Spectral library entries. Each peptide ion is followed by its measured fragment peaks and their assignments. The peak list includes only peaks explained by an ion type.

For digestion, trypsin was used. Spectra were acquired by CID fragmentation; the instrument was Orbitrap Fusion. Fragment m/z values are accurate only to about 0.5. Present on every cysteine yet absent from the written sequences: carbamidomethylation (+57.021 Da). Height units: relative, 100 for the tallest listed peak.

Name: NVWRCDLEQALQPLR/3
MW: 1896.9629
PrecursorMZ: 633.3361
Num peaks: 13
385.23 100 y3
386.13 26 y3 13C
513.37 70 y4
537.29 16 b8^2
601.31 38 b9^2
608.34 23 y5-18
626.42 57 y5
627.44 21 y5 13C
693.34 36 b11^2
697.47 30 y6
698.48 17 y6 13C
757.20 42 b12^2
843.22 34 y13^2
Confidence: high, 99%